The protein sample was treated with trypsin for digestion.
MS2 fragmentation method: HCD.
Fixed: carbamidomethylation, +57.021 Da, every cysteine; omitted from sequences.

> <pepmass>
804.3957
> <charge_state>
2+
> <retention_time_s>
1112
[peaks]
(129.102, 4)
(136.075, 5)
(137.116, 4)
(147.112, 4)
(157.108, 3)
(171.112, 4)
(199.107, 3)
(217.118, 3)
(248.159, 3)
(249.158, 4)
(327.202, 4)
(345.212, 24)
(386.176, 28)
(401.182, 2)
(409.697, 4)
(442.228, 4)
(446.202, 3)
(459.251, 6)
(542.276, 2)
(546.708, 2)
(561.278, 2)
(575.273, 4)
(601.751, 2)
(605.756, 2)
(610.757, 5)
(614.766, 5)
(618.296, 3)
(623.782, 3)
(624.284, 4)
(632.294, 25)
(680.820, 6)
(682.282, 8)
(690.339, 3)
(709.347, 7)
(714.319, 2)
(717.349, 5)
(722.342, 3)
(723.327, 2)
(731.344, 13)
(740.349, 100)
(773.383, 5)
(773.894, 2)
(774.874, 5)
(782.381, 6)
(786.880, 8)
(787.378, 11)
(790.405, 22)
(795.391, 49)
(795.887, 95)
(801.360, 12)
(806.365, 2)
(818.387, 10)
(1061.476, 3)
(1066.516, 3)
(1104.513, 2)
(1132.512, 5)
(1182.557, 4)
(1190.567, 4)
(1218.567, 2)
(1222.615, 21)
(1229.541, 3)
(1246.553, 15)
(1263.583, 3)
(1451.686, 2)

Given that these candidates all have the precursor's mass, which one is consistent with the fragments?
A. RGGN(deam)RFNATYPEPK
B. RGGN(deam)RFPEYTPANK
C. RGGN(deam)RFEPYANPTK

C
The matched b and y ions number 8 for A, 7 for B and 17 for C.

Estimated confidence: 99%
Peak annotations: 795.887 precursor-NH3 2+ | 795.391 precursor-H2O 2+ | 386.176 b4 | 632.294 b11 2+ | 345.212 y3 | 790.405 y7 | 1222.615 y10 | 1246.553 b11-NH3 | 731.344 b13 2+ | 801.360 b7-NH3 | 818.387 b7 | 680.820 b12 2+ | 459.251 y4 | 1132.512 b10-NH3 | 773.383 y7-NH3 | 136.075 imm. Y | 147.112 y1 | 129.102 y1-H2O | 575.273 b10 2+ | 327.202 y3-H2O | 409.697 b7 2+ | 624.284 b11-NH3 2+ isotope | 442.228 y4-NH3 | 171.112 internal PT-CO | 623.782 b11-NH3 2+ | 1263.583 b11 | 1066.516 y9 | 446.202 internal PYAN | 1061.476 b9-NH3 | 722.342 b13-H2O 2+ | 199.107 internal PT | 248.159 y2 | 1451.686 y13 | 542.276 b5 | 401.182 b7-NH3 2+